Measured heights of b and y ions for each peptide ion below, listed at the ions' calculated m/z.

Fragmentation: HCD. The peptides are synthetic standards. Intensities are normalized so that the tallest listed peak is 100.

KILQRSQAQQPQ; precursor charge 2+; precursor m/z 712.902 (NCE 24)
147.076 4 [y1]
242.186 2 [b2]
244.129 100 [y2]
355.270 2 [b3]
372.188 10 [y3]
500.246 3 [y4]
527.312 3 [b9++]
571.283 3 [y5]
591.341 70 [b10++]
592.313 2 [y10++]
639.430 4 [b5]
639.867 15 [b11++]
699.342 1 [y6]
786.374 2 [y7]
854.521 5 [b7]
925.558 7 [b8]
942.475 2 [y8]
1053.616 16 [b9]
1070.534 3 [y9]
1181.675 58 [b10]
1183.618 7 [y10]
1296.702 2 [y11]

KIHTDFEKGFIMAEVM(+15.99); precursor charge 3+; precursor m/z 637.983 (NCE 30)
166.053 100 [y1]
242.186 3 [b2]
265.122 29 [y2]
379.245 6 [b3]
465.201 2 [y4]
480.293 1 [b4]
500.267 1 [b8++]
528.777 1 [b9++]
595.320 4 [b5]
602.311 7 [b10++]
658.854 8 [b11++]
724.374 10 [b12++]
742.388 3 [b6]
759.892 12 [b13++]
824.414 24 [b14++]
871.431 6 [b7]
873.948 9 [b15++]
999.526 3 [b8]
1056.547 1 [b9]
1203.616 2 [b10]
1316.700 2 [b11]

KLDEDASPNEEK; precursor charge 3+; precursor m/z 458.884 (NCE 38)
147.113 19 [y1]
242.186 6 [b2]
276.155 24 [y2]
301.145 1 [b5++]
308.650 39 [y5++]
352.167 1 [y6++]
357.213 13 [b3]
405.198 15 [y3]
486.256 20 [b4]
519.241 51 [y4]
567.233 1 [y10++]
601.283 67 [b5]
616.294 100 [y5]
672.320 32 [b6]
703.326 16 [y6]
759.352 2 [b7]
774.363 1 [y7]

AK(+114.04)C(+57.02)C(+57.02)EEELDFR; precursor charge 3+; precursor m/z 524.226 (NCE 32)
175.119 13 [y1]
314.182 9 [b2]
322.187 100 [y2]
382.147 3 [b5++]
437.214 39 [y3]
474.213 14 [b3]
550.298 36 [y4]
629.247 2 [y9++]
634.244 6 [b4]
679.341 49 [y5]
763.286 10 [b5]
808.384 32 [y6]
892.329 5 [b6]
937.426 6 [y7]
1021.371 6 [b7]
1097.457 2 [y8]

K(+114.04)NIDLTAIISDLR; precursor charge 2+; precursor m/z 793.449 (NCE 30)
175.119 10 [y1]
288.203 79 [y2]
357.188 30 [b2]
403.230 6 [y3]
470.272 50 [b3]
490.262 35 [y4]
585.299 20 [b4]
603.346 50 [y5]
698.383 26 [b5]
716.430 32 [y6]
787.467 48 [y7]
799.431 13 [b6]
870.468 14 [b7]
888.515 86 [y8]
983.552 15 [b8]
1001.599 46 [y9]
1096.636 9 [b9]
1116.626 100 [y10]
1229.710 67 [y11]
1298.695 5 [b11]
1343.753 26 [y12]

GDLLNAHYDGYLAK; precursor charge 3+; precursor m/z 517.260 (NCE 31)
147.113 25 [y1]
173.056 23 [b2]
218.150 29 [y2]
286.140 22 [b3]
331.234 8 [y3]
483.738 63 [y8++]
494.297 1 [y4]
519.256 27 [y9++]
551.319 14 [y5]
576.278 82 [y10++]
632.820 100 [y11++]
666.346 13 [y6]
689.362 32 [y12++]
829.409 30 [y7]
966.468 14 [y8]
1037.505 6 [y9]
1151.548 4 [y10]

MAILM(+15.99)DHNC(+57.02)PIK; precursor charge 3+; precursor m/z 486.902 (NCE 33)
147.113 66 [y1]
203.085 39 [b2]
260.197 5 [y2]
316.169 5 [b3]
357.250 33 [y3]
384.695 14 [y6++]
442.208 8 [y7++]
515.726 40 [y8++]
517.280 15 [y4]
572.268 100 [y9++]
628.810 47 [y10++]
631.323 26 [y5]
664.328 36 [y11++]
768.382 32 [y6]
883.409 39 [y7]
1030.444 26 [y8]